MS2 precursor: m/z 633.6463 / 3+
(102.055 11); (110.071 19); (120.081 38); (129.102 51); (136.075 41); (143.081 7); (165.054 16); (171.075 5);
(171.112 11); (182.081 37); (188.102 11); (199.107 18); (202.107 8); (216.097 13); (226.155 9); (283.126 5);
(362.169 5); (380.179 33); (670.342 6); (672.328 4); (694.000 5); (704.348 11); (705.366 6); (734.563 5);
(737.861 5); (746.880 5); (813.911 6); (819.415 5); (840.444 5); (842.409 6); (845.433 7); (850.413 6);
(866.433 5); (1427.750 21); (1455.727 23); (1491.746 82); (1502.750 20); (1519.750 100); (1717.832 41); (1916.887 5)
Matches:
1. NTFGPKIAGM(ox)C(cam)RGIPTY - 0.90
Modified residues: oxidation on M10 and carbamidomethylation on C11
Elemental formula: C83H131N23O24S2
Monoisotopic mass: 1897.9179 Da
Precursor error: -0.4 ppm
Explained intensity: 67%
Bond coverage: 5 of 16
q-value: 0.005
Protein match: Gastrokine-1 (Gkn1, Q9CR36)
Protein positions: 130-146
Measured neutral mass: 1897.917 Da
Residues the ladder does not order: N1-T2, F3-M10, C11-I14
Annotation:
- 182.081: y1
- 283.126: y2
- 380.179: y3
- 866.433: y7
- 842.409: y15^2
- 216.097: b2
- 1519.750: b14
- 1717.832: b16
- 362.169: y3-H2O
- 1502.750: b14-NH3
- 850.413: b16-H2O^2
- 188.102: a2
- 1491.746: a14
- 171.112: internal GI
- 199.107: internal PT
- 226.155: internal PK
- 120.081: F immonium
- 136.075: Y immonium

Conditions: Organism(s): Mus musculus. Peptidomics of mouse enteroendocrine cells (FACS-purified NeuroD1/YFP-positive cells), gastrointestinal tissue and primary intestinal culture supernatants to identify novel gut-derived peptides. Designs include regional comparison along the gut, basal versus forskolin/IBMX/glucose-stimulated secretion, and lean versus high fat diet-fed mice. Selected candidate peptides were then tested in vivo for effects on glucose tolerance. Enzyme: none (no digestion step). The instrument was Q Exactive.